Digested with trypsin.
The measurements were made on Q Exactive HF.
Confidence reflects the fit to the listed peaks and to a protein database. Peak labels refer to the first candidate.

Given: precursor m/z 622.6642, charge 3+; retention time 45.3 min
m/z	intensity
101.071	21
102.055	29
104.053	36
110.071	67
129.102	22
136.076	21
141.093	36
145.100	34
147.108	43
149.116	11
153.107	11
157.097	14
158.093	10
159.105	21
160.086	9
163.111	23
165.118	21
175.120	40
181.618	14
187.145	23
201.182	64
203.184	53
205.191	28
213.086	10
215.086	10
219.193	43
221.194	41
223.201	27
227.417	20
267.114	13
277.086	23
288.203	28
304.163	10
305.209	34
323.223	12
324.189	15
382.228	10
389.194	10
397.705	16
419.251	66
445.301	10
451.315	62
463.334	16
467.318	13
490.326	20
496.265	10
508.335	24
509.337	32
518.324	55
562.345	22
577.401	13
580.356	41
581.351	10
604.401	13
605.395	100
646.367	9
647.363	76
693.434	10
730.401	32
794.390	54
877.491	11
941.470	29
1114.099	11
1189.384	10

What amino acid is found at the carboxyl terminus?
Lysine [K].

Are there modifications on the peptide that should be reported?
Yes, it is modified: an iTRAQ 8-plex tag on the N-terminus, oxidation on M4 and an iTRAQ 8-plex tag on K10.

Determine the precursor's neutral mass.
The value is 1864.971 Da, the product of (m/z − 1.00728) and 3.

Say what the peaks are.
451.315 = y1 +K[iTRAQ8plex]; 580.356 = y2 +E; 693.434 = y3 +I; 419.251 = b1 +[iTRAQ8plex]-N; 518.324 = b2 +V; 647.363 = b3 +E; 794.390 = b4 +M[Oxidation]; 941.470 = b5 +F; 562.345 = y2-H2O; 730.401 = b4-CH4SO; 490.326 = a2; 102.055 = Imm-E; 104.053 = Imm-M; 305.209 = tag ion

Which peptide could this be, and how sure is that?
{"[iTRAQ8plex]-NVEM[Oxidation]FMTIEK[iTRAQ8plex]": 0.99}